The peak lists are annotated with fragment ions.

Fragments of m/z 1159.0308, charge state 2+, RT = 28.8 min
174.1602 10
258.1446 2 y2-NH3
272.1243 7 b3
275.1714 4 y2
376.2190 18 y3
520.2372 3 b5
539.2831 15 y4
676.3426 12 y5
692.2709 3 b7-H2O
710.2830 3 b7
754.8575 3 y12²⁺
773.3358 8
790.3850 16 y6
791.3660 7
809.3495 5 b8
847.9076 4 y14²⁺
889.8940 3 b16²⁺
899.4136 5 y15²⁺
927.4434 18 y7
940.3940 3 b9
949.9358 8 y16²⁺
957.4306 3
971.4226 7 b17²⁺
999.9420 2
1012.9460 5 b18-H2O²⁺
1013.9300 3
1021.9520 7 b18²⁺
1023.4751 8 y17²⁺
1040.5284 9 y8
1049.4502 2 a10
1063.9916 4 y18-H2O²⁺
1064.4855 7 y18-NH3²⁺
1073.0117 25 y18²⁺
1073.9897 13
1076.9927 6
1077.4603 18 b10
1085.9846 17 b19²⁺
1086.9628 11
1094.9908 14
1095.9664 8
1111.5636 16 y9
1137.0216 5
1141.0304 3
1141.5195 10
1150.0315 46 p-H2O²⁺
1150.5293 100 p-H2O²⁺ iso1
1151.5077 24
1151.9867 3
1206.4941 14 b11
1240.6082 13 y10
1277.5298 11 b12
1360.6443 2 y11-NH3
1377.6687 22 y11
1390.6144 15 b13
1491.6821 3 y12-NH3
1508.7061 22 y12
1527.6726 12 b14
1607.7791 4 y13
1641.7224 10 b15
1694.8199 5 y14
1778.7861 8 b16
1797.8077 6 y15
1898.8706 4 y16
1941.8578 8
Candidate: GDVFTCSVMHEALHNHYTQK
Reliability: confident, 99%
Modified residues: none
Molecular formula: C100H149N29O31S2
Calculated monoisotopic mass: 2316.0416 Da
Precursor mass error: +2.4 ppm
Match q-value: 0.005
Observed mass: 2316.047 Da
Residues whose order the peaks leave open: G1-D2

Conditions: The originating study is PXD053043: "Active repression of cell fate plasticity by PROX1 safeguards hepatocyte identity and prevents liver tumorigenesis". Species of origin: Mus musculus. The sample: strain: C57BL/6N; extract: nuclear lysate immunoprecipitation. The digesting enzyme was trypsin. Spectra from Orbitrap Exploris 480, fragmentation method HCD.